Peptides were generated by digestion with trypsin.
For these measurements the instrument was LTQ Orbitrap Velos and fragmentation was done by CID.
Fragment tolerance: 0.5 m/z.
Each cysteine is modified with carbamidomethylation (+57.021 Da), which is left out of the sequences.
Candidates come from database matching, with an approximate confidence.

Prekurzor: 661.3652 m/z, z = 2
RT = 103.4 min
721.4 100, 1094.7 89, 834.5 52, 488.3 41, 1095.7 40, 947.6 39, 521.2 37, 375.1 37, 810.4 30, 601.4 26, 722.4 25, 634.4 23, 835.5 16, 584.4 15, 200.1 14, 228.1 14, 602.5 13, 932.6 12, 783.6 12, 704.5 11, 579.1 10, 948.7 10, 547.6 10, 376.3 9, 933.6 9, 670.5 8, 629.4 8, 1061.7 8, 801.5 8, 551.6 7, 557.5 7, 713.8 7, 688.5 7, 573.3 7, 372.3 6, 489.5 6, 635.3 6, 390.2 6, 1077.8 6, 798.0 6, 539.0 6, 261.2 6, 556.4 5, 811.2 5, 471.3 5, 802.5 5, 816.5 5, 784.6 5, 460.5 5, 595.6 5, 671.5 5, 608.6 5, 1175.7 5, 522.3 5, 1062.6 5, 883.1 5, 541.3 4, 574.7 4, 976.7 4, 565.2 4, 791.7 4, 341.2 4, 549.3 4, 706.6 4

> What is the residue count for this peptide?
Peptide length = 11 residues.

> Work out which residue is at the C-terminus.
Lysine (K).

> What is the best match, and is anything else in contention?
  NIFLISLMENK [0.99]

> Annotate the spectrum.
721.4 = y6, 1094.7 = y9, 834.5 = y7, 488.3 = b4, 1095.7 = y9 13C, 947.6 = y8, 521.2 = y4, 375.1 = b3, 601.4 = b5, 722.4 = y6 13C, 634.4 = y5, 835.5 = y7 13C, 584.4 = b5-NH3, 200.1 = a2, 228.1 = b2, 602.5 = b5 13C, 932.6 = b8, 783.6 = b7-H2O, 948.7 = y8 13C, 376.3 = b3 13C, 933.6 = b8 13C, 670.5 = b6-H2O, 1061.7 = b9, 801.5 = b7, 688.5 = b6, 372.3 = y3-H2O, 489.5 = b4 13C, 635.3 = y5 13C, 390.2 = y3, 261.2 = y2, 471.3 = b4-NH3, 816.5 = y7-H2O, 460.5 = a4, 1175.7 = b10, 522.3 = y4 13C, 1062.6 = b9 13C